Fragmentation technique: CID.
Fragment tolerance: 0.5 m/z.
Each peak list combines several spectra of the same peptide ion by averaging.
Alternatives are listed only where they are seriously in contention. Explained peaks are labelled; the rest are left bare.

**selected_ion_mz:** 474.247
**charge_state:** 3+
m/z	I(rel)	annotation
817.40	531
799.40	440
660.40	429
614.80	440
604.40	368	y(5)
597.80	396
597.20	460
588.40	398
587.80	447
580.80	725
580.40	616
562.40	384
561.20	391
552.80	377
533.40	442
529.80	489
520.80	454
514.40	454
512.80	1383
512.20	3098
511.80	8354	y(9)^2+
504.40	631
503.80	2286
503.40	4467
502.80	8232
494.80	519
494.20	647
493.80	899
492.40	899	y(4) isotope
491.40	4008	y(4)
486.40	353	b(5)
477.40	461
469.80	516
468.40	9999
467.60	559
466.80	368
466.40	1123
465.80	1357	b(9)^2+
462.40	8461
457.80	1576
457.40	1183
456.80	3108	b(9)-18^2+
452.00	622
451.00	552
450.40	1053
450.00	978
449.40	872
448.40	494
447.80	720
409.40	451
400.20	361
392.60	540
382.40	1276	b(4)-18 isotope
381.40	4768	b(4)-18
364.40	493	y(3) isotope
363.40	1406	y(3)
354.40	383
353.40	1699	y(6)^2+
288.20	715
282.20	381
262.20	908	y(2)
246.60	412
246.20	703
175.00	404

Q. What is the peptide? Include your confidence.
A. EVAVSTETLQTSR
Assignment confidence: secure, 99%
Competing matches: none

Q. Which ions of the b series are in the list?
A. b5 and b9.

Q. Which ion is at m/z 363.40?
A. m/z 363.40 = y(3); the last 3 residues (TSR), charge 1+.